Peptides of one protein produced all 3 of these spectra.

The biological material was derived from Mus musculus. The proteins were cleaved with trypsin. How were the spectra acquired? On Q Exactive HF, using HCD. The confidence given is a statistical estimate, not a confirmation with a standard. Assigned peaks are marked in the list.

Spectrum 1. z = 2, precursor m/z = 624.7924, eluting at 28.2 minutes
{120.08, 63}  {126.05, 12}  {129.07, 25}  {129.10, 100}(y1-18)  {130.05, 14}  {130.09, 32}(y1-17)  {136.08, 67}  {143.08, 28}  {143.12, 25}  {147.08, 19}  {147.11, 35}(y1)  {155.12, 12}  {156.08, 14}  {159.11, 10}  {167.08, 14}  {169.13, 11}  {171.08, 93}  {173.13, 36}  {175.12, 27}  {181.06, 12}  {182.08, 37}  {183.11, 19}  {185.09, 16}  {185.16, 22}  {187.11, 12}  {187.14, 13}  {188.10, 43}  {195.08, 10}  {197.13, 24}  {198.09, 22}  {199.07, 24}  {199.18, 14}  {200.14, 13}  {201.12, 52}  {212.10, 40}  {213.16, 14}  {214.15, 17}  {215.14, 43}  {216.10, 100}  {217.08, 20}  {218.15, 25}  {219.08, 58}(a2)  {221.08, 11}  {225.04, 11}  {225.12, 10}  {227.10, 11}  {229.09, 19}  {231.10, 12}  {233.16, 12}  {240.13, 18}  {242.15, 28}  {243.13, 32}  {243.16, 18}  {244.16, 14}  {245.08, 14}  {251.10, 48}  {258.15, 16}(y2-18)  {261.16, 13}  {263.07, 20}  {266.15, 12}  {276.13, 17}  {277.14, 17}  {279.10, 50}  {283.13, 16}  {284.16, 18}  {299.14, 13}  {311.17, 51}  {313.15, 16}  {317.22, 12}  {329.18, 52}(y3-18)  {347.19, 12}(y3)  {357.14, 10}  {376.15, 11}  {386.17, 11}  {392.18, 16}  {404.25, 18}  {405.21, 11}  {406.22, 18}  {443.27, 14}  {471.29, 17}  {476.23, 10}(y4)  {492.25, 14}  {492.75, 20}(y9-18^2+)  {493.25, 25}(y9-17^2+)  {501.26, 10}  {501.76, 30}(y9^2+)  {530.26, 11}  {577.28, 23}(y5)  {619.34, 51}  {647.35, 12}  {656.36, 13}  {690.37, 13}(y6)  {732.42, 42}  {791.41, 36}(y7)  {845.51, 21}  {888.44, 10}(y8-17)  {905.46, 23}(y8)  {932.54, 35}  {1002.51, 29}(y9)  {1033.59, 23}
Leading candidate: DMPNTLTEAEK (confidence 98%)

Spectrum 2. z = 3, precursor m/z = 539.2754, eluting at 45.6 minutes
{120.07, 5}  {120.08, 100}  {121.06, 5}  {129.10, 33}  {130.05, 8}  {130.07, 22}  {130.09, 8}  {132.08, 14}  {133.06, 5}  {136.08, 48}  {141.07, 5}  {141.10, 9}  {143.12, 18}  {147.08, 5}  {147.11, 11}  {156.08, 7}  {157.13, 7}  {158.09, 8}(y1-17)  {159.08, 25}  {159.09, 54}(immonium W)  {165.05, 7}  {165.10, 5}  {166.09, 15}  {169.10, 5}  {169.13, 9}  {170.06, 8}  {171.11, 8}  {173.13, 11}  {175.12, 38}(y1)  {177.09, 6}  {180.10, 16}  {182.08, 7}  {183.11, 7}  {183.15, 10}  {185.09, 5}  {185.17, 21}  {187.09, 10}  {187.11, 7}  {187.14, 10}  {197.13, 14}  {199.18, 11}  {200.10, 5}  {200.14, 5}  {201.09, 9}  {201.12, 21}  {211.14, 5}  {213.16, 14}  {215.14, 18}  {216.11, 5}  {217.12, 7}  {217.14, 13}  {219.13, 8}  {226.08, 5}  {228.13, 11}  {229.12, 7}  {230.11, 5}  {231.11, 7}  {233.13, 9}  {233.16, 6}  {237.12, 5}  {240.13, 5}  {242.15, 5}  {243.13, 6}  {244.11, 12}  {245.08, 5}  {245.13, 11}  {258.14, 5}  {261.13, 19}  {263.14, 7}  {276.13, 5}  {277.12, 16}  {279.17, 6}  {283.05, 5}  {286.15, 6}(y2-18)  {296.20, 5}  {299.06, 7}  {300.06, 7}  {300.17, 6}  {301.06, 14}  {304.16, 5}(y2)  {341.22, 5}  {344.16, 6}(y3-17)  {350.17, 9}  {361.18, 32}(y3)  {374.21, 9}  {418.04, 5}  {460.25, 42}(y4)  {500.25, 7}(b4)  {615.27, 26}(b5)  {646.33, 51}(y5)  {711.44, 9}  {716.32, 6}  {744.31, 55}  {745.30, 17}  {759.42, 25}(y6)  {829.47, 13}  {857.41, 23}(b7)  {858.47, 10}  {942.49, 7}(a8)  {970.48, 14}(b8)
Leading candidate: RDVEDEILWVGER (confidence 99%)

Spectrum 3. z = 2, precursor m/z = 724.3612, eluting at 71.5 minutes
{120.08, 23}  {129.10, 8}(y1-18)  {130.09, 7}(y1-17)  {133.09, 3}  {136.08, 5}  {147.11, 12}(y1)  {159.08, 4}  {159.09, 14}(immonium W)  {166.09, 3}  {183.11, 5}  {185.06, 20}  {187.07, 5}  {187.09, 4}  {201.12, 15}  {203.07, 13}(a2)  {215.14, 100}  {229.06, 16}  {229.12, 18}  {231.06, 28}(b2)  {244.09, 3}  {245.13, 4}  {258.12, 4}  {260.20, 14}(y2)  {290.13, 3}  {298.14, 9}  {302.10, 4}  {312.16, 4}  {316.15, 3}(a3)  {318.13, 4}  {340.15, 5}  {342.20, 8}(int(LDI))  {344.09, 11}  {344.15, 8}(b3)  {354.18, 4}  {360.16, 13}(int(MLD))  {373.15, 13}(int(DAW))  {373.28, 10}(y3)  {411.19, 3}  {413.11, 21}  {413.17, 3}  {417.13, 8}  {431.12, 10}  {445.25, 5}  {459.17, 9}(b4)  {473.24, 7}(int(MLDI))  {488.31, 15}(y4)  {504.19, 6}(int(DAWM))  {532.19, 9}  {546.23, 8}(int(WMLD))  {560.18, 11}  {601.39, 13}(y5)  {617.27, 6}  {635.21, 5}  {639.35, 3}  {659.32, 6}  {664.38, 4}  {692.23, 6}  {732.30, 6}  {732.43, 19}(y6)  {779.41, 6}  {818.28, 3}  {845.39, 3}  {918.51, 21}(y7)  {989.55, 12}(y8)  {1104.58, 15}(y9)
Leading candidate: DDIDAWMLDILK (confidence 99%)

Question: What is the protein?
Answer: Spectrin beta chain, non-erythrocytic 1 (Sptbn1, Q62261).